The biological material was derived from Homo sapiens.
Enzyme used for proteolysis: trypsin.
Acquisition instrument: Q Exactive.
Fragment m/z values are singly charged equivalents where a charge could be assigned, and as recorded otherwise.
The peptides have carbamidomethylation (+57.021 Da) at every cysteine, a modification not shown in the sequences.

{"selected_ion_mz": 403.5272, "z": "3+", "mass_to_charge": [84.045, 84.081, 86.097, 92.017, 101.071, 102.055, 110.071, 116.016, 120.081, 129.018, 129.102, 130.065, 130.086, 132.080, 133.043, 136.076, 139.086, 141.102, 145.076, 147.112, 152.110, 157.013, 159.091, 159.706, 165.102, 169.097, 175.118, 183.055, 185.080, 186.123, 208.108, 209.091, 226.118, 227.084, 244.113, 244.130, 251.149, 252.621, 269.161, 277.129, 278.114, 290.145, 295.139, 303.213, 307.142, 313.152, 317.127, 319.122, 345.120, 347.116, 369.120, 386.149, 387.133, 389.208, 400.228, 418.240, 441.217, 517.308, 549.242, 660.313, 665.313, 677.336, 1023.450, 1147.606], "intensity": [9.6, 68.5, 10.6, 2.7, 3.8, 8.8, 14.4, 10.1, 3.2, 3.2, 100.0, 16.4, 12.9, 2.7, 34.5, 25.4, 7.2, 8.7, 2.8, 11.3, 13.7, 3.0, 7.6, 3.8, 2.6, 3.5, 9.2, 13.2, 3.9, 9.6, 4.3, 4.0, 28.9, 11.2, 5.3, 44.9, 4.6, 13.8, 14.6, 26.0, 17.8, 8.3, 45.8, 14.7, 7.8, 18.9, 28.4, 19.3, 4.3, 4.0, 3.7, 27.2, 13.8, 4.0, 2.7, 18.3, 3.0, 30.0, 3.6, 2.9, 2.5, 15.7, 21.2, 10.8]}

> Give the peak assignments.
- y1 +K, 147.112
- y2 +R, 303.213
- y2^2, 152.110
- y3 +D, 418.240
- y4 +V, 517.308
- y5 +C, 677.336
- y7 +CW, 1023.450
- b2 +GK, 186.123
- y1-H2O, 129.102
- y1-NH3, 130.086
- y3-H2O, 400.228
- y5-NH3, 660.313
- b2-NH3, 169.097
- immonium K-NH3, 84.081
- immonium C(cam), 133.043
- immonium W, 159.091

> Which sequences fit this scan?
GKCWCVDRK
Confidence: 99%